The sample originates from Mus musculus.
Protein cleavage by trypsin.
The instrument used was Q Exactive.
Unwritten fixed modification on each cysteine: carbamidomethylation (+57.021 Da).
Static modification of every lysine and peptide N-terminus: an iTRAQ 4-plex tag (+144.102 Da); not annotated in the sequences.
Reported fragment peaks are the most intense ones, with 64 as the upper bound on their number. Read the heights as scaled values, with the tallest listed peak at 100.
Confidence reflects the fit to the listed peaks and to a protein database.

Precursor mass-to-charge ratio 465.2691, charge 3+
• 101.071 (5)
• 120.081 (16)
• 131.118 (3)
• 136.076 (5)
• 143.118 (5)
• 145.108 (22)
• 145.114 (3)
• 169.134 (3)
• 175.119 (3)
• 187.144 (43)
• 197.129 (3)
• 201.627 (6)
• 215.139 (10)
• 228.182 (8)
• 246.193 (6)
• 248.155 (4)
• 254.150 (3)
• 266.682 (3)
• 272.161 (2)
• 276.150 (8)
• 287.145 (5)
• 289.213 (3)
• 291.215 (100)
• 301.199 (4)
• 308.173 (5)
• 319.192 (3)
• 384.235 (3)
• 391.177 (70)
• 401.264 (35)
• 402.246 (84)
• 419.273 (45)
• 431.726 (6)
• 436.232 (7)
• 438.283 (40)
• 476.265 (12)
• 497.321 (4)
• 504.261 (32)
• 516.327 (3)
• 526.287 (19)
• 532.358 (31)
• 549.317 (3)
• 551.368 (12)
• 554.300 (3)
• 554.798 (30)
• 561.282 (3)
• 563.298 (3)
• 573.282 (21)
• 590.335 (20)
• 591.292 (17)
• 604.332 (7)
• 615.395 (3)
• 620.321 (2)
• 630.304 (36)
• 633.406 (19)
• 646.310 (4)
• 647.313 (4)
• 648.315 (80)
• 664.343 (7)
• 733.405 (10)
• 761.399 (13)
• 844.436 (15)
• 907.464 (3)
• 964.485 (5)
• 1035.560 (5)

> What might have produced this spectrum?
MDLSGITLQK
How sure: very high, 99%

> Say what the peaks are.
{"291.215": "y1+", "402.246": "y2-NH3+", "648.315": "b5+", "391.177": "b2+", "419.273": "y2+", "187.144": "internal IT-CO", "630.304": "b5-H2O+", "401.264": "y2-H2O+", "504.261": "b3+", "532.358": "y3+", "145.108": "intact tag", "573.282": "b4-H2O+", "633.406": "y4+", "591.292": "b4+", "844.436": "b7-H2O+", "761.399": "b6+", "476.265": "a3+", "733.405": "a6+", "215.139": "internal IT", "276.150": "b1+", "201.627": "y2-NH3++", "101.071": "immonium Q", "248.155": "a1+", "563.298": "a4+", "197.129": "internal IT-H2O", "266.682": "y3++", "254.150": "internal GIT-H2O", "615.395": "y4-H2O+", "272.161": "internal GIT", "620.321": "a5+"}

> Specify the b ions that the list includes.
b1, b2, b3, b4, b5 and b6.

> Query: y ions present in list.
y1, y2, y3 and y4.